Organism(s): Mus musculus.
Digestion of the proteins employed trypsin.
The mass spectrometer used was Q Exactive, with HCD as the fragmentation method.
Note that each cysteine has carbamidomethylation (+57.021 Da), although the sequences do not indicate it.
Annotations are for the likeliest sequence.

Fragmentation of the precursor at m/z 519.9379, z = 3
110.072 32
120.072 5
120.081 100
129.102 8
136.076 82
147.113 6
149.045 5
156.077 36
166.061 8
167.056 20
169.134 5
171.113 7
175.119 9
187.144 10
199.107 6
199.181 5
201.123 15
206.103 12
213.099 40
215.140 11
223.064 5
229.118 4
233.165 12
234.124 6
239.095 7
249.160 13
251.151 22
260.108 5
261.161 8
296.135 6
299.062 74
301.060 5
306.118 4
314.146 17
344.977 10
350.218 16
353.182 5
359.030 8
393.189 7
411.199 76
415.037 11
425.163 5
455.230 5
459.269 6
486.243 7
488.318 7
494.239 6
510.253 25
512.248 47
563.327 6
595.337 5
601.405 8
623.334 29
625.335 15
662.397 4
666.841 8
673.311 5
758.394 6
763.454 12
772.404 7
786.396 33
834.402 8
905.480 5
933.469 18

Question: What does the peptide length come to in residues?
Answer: It has 13 residues.

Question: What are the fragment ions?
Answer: 156.077 is y_1 +H; 213.099 is y_2 +G; 314.146 is y_3 +T; 411.199 is y_4 +P; 206.103 is y_4 2+; 512.248 is y_5 +T; 625.335 is y_6 +I; 772.404 is y_7 +F; 251.151 is b_2 +IH; 350.218 is b_3 +V; 510.253 is b_4 +C; 623.334 is b_5 +L; 786.396 is b_6 +Y; 933.469 is b_7 +F; 296.135 is y_3-H2O; 393.189 is y_4-H2O; 494.239 is y_5-H2O; 595.337 is a_5; 171.113 is internal TP-CO; 187.144 is internal IT-CO; 199.107 is internal TP; 215.140 is internal IT; 233.165 is internal FI-CO; 260.108 is internal VC; 261.161 is internal FI; 110.072 is imm. H; 120.081 is imm. F; 136.076 is imm. Y

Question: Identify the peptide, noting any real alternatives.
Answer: IHVCLYFITPTGH, confident, 99%

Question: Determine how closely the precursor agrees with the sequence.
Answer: +7.0 ppm, based on a calculated m/z of 519.9343.

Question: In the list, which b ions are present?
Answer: b2, b3, b4, b5, b6 and b7.

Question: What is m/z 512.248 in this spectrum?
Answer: m/z 512.248 is labelled y_5, which refers to the last 5 residues (TPTGH), charge 1+.